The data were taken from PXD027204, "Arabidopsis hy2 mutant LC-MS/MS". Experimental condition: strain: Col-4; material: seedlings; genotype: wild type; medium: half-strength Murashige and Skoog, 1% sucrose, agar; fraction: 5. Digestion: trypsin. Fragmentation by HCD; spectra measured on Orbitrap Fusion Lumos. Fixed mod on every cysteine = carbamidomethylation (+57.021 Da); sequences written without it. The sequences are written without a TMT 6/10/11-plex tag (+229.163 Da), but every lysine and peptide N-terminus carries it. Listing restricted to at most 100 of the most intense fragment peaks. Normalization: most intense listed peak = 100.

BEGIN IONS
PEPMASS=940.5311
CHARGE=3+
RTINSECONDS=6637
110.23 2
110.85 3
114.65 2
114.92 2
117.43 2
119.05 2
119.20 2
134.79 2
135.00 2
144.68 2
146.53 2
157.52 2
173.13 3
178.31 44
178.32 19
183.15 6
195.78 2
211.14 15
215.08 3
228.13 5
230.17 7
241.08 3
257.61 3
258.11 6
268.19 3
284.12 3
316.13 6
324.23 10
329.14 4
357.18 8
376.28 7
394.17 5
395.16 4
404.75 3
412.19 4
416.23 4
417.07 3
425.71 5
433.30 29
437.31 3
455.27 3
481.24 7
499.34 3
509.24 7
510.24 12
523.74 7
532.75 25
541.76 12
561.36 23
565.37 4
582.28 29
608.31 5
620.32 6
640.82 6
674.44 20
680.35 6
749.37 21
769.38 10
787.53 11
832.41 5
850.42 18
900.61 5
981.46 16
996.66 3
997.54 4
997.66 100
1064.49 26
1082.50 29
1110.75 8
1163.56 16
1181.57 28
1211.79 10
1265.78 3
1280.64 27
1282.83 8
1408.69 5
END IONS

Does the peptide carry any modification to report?
No, none.

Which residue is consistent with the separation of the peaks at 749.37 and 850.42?
Difference 101.05, in line with threonine (T) (residue mass 101.05).

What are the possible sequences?
DAGFETMTVVQEATLPIILQGK [99%]

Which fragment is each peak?
376.28 [y1], 433.30 [y2], 561.36 [y3], 674.44 [y4], 787.53 [y5], 900.61 [y6], 997.66 [y7], 499.34 [y7^2+], 1110.75 [y8], 1211.79 [y9], 1282.83 [y10], 416.23 [b2], 620.32 [b4], 749.37 [b5], 850.42 [b6], 981.46 [b7], 1082.50 [b8], 1181.57 [b9], 1280.64 [b10], 1408.69 [b11], 832.41 [b6-H2O], 1064.49 [b8-H2O], 1163.56 [b9-H2O], 183.15 [internal-LP-CO], 211.14 [internal-LP], 228.13 [internal-VQ], 258.11 [internal-QE], 324.23 [internal-LPI], 329.14 [internal-QEA], 357.18 [internal-VQE], 437.31 [internal-LPII], 565.37 [internal-PIILQ], 230.17 [whole tag]

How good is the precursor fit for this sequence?
Error in ppm: +5.6 (calculated m/z 940.5258).

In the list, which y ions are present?
y1, y2, y3, y4, y5, y6, y7, y8, y9 and y10.

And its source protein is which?
DEAD-box ATP-dependent RNA helicase 26 (RH26, Q9FNM7), residues 399 to 420; the same sequence is also encoded elsewhere (other genes: 2).